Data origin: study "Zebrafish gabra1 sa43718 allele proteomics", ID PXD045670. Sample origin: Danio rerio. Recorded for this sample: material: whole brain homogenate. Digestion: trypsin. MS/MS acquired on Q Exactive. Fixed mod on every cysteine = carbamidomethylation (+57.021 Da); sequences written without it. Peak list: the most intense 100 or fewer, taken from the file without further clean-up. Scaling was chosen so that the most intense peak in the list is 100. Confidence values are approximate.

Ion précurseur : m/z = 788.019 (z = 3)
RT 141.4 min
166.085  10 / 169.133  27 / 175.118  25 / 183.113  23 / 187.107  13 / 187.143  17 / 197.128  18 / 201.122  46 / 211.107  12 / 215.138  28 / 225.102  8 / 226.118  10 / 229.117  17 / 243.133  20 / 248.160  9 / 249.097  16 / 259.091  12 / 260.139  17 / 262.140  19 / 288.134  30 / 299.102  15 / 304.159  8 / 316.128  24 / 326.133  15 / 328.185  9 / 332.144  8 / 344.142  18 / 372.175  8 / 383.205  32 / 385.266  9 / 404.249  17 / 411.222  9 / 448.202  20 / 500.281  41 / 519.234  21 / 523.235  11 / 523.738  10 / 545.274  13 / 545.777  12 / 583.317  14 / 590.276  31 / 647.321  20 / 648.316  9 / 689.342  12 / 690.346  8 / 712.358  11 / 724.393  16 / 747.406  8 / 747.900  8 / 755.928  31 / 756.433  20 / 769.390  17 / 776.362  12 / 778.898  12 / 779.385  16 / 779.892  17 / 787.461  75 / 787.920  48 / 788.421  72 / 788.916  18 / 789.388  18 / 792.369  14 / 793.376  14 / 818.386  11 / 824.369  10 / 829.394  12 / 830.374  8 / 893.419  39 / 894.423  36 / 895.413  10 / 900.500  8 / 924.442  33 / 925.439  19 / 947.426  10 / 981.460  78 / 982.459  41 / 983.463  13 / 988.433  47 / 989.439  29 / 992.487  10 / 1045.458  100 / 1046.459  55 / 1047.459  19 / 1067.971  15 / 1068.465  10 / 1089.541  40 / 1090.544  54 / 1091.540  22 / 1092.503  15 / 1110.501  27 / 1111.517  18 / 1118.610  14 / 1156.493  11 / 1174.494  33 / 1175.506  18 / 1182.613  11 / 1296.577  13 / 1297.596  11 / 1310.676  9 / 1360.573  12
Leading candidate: EVDLEEGEKQEEEEVAAGEDK 0.99
Modifications: none | Elemental formula: C96H152N24O45 | Source protein: Heat shock protein HSP 90-alpha 1 (hsp90a.1, Q90474) | Taxon: Danio rerio | Neutral mass: 2361.035 Da | Residues the ladder does not order: E1-V2, L4-E6, G7-E12, G18-E19, D20-K21
Peak assignments: a2 at 201.12, b2-H2O at 211.11, b2 at 229.12, y2 at 262.14, b3-H2O at 326.13, b3 at 344.14, y4 at 448.20, y5 at 519.23, y6 at 590.28, y7 at 689.34, y7+i at 690.35, y8 at 818.39, y15(2+) at 824.37, y9 at 947.43